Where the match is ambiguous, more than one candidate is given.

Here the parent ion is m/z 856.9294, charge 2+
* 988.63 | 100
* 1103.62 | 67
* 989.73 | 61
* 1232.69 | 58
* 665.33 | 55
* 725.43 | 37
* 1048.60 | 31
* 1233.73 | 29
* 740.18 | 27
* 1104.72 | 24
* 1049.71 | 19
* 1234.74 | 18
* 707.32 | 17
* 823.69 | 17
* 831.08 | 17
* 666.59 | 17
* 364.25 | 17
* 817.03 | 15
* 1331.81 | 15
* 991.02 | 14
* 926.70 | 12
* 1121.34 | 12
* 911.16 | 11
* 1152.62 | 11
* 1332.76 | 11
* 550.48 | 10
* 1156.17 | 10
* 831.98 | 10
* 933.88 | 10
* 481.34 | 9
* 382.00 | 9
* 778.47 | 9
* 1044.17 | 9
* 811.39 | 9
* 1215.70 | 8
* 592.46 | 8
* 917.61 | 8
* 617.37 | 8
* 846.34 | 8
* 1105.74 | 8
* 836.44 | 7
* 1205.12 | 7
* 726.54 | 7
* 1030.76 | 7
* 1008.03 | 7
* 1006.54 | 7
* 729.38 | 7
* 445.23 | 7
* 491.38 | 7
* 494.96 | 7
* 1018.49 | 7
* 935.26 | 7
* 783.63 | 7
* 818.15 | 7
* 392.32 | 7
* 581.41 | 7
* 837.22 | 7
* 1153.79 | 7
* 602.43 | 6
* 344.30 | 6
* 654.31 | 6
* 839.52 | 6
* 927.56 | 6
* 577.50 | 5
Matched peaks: 364.25 is b3-18, 481.34 is b4, 494.96 is y8^2, 550.48 is y4, 592.46 is b5-18, 665.33 is y5, 666.59 is y11^2, 707.32 is b6-18, 725.43 is b6, 726.54 is b6 isotope, 740.18 is y12^2, 778.47 is y6, 783.63 is y13^2, 988.63 is y8, 989.73 is y8 isotope, 1048.60 is b9, 1049.71 is b9 isotope, 1103.62 is y9, 1104.72 is y9 isotope, 1215.70 is y10-17, 1232.69 is y10, 1233.73 is y10 isotope, 1331.81 is y11, 1332.76 is y11 isotope
Suggested sequence: FSFVEDPLIDFEVR, almost certain, 99%
Modified residues: none | Molecular formula: C81H117N17O24 | Theoretical neutral mass: 1711.8457 Da | Precursor mass error: -0.9 ppm | Explained intensity: 65% | Precursor neutral mass: 1711.844 Da | Termini: one end was not made by the enzyme

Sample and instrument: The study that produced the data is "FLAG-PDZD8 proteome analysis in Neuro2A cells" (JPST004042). In terms of species, the sample is from Mus musculus. The sample: strain: Neuro2A; material: cells; extract: anti-FLAG immunoprecipitate, SDS-PAGE separated. The digestion used trypsin. For these measurements the instrument was LTQ Orbitrap. The fragment scans are low resolution (about ±0.5 m/z).